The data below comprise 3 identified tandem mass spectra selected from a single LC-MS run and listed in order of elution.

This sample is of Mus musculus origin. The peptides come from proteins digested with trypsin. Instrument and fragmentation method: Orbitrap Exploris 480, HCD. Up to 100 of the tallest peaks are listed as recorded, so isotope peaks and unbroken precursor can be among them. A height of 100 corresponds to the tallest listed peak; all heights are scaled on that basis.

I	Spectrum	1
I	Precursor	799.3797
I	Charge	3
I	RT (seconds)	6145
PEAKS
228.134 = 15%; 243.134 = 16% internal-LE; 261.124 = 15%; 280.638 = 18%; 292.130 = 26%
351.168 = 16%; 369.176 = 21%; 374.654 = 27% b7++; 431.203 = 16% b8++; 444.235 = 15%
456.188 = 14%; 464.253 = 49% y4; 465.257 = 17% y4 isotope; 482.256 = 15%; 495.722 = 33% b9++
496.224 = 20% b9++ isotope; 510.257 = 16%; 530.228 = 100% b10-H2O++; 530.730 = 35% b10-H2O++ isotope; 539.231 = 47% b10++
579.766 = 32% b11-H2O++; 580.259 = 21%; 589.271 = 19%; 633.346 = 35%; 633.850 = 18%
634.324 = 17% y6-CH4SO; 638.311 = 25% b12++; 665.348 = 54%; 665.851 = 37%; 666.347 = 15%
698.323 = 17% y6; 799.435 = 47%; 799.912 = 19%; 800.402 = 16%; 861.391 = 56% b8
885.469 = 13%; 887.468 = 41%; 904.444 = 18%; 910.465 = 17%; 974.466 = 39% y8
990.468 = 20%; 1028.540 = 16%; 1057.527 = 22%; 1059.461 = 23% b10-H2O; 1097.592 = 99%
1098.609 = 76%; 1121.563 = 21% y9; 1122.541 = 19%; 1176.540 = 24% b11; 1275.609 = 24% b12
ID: HTHEGDALESVVFIYSM(+15.99)PGYK (very likely, 90%)
Organism: Mus musculus
Residues whose order the peaks leave open: H1-A7, I14-Y15, S16-M17, P18-K21

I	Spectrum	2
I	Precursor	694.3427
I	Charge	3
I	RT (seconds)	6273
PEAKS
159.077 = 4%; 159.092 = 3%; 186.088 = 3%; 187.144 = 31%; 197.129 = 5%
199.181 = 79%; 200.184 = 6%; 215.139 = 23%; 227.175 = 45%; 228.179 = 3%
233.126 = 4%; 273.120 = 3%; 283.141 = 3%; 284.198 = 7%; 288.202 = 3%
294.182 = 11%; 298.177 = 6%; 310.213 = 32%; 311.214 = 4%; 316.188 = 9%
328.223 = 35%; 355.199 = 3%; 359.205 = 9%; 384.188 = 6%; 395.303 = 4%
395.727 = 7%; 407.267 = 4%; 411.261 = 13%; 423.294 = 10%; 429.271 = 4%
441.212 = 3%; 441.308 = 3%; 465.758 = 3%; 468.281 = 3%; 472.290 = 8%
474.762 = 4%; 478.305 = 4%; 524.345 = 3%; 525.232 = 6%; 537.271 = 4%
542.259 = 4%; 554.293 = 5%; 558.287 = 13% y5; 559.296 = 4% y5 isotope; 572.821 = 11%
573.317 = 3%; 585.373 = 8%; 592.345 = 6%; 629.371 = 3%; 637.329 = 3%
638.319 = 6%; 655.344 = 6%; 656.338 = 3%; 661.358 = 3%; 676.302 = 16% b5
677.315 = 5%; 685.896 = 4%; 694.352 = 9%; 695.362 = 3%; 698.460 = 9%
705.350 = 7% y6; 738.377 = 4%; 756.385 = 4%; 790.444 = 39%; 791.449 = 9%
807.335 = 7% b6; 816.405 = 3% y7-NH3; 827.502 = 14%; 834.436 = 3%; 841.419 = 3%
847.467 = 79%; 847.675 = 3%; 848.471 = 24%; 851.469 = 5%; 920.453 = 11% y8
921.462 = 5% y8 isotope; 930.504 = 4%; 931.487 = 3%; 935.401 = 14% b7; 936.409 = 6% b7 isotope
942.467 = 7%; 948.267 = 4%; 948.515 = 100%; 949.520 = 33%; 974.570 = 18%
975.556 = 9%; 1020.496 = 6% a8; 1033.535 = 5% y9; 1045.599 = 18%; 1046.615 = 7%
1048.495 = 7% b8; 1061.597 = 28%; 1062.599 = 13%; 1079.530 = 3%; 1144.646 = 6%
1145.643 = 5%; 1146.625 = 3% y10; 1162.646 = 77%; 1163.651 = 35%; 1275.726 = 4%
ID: REDFQMQLLSQFPNAEK (very likely, 90%)
Organism: Mus musculus
Residues whose order the peaks leave open: R1-Q5, S10-Q11, P13-K17

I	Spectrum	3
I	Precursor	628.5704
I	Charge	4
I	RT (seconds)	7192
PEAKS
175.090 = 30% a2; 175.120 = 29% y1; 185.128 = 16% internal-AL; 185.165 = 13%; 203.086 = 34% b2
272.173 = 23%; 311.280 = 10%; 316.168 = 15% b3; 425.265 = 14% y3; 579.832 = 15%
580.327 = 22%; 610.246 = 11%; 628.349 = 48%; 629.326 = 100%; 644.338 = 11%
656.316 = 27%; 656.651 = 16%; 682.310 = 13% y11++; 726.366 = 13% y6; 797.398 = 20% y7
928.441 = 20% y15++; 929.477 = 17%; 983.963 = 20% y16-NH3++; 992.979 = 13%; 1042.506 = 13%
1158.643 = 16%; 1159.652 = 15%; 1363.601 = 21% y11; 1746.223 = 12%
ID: MALLVQELLHHQWDAADDIHR (very likely, 90%)
Organism: Mus musculus
Residues whose order the peaks leave open: M1-A2, L4-Q6, E7-H10, H11-D14, A16-D18, I19-H20